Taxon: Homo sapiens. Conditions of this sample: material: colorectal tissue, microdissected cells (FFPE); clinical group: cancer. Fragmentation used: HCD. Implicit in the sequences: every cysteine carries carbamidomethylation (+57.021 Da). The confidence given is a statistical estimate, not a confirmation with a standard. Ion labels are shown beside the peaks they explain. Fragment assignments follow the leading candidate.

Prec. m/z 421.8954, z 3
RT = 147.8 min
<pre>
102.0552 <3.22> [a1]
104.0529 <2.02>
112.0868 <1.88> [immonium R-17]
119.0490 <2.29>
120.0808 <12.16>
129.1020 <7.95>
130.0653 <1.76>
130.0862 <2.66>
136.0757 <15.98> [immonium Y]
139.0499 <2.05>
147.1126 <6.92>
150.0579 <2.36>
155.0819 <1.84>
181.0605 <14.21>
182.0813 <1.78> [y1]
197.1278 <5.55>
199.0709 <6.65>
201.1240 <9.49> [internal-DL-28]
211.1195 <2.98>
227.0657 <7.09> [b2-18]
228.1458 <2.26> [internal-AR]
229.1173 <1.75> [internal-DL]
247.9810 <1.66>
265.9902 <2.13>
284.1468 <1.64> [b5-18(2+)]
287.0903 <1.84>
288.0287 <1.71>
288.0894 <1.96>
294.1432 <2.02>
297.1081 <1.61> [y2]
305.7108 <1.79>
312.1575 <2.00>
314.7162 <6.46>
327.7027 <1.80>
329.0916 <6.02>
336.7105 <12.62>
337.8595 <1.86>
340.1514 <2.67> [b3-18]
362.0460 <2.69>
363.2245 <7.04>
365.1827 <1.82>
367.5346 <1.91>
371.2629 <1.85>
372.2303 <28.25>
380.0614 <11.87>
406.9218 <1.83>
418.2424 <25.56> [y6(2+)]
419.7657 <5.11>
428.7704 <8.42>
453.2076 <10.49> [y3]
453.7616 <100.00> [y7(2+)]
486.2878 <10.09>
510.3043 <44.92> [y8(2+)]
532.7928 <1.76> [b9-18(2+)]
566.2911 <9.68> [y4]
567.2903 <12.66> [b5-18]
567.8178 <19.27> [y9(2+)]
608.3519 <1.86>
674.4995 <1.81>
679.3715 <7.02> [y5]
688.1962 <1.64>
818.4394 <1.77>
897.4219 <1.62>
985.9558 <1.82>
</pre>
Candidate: EDLARLLRDY - 99%
Molecular formula: C55H90N16O18
Share of listed intensity explained: 58%
Bonds covered: 9 of 9